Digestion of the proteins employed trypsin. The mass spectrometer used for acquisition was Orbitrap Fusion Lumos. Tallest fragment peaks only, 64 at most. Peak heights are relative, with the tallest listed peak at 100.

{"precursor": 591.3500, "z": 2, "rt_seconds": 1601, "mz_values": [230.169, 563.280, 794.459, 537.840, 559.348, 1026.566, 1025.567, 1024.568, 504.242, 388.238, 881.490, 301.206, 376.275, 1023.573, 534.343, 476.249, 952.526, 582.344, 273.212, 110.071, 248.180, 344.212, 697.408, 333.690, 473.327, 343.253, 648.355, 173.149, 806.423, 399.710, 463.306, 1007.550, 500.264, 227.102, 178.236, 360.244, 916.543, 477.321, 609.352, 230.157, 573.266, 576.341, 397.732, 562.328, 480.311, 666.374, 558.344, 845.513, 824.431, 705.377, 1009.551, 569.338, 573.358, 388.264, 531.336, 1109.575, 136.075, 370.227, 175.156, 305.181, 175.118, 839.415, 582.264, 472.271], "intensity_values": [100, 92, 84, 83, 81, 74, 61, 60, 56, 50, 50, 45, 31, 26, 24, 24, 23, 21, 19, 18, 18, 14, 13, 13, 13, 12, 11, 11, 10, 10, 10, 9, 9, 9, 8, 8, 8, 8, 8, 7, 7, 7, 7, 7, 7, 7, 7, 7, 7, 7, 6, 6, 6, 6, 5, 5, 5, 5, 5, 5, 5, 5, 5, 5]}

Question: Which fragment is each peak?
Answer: {"immonium Y": 136.075, "whole tag": 230.169, "a1": 273.212, "b1": 301.206, "a2": 360.244, "b2-H2O": 370.227, "y1": 376.275, "b2": 388.238, "y5^2": 397.732, "y2": 477.321, "y3": 534.343, "precursor-H2O^2": 582.344, "b4": 648.355, "y4": 697.408, "b5": 705.377, "y5": 794.459, "b6": 806.423, "y6": 881.490}

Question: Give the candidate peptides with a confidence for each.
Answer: (+229.16)-ASPYGTK(+229.16) (0.99)

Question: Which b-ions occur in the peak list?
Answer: b1, b2, b4, b5 and b6.

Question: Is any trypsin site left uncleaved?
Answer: No.